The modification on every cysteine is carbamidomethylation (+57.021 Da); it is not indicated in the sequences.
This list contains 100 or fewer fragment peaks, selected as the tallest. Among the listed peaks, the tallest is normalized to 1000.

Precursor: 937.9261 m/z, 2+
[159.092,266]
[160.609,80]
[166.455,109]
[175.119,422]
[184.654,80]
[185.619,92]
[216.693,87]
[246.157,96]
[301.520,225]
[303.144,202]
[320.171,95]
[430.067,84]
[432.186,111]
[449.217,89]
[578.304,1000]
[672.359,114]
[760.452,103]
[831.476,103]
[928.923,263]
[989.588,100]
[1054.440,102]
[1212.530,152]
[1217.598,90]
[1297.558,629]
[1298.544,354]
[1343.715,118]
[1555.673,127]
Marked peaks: {"y1": 175.119, "y2": 246.157, "y5": 578.304, "y9": 1054.440, "y11": 1212.530, "y14": 1555.673, "b2": 320.171, "b3": 449.217, "b11": 1297.558, "b2-NH3": 303.144, "b3-NH3": 432.186, "prec-H2O^2": 928.923}
Peptide matches:
  YRELTSASNCDGFQAR | 90%
Elemental formula: C77H119N25O28S; Backbone bonds with an ion: 7 of 15; Measured neutral mass: 1873.838 Da; Order not shown by the fragments: Y1-R2, L4-T5, S6-A7, S8-D11, G12-Q14

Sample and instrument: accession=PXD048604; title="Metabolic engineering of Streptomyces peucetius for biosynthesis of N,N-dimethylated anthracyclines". Species sampled: Streptomyces peucetius subsp. caesius. Protease used: trypsin. Instrument used: Q Exactive HF. Fragmentation used: HCD.